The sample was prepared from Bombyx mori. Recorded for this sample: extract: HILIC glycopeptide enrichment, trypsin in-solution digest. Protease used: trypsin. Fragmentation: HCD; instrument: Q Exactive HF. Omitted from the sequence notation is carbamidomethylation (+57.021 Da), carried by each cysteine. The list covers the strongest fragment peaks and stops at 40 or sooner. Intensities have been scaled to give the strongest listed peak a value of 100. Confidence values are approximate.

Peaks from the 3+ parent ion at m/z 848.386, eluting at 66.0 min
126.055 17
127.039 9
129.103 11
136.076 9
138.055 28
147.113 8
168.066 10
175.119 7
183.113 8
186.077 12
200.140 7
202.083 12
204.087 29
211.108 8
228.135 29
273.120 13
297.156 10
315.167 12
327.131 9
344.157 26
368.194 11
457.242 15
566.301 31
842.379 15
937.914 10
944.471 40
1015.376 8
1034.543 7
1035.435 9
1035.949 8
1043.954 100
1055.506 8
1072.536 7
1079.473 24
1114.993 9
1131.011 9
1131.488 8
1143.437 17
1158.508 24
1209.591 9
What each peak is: 147.11 y1 +K | 944.47 y8 | 1072.54 y9 +Q | 1209.59 y10 +H | 937.91 y16(2+) | 1043.95 y18(2+) +PD | 1079.47 y19(2+) +A | 1114.99 y20(2+) +A | 1158.51 y21(2+) +S | 228.14 b2 +IN | 315.17 b3 +S | 457.24 b5 +AA | 129.10 y1-H2O | 1055.51 y9-NH3 | 1035.44 y18-NH3(2+) | 211.11 b2-NH3 | 297.16 b3-H2O | 368.19 b4-H2O | 200.14 a2 | 842.38 precursor-H2O(3+) | 202.08 int(NS) | 273.12 int(NSA) | 344.16 int(NSAA)
Proposed sequence: INSAAPDSSDDNFHQPEQSENIK (prob. 90%)
Modified residues: none
Formula: C105H159N31O43
Theoretical neutral mass: 2542.1208 Da
Bond coverage: 9 of 22
Protein: protein-serine/threonine phosphatase (101741975, A0A8R2ANU5)
Position in protein: 272-294
Taxon: Bombyx mori
Observed mass: 2542.136 Da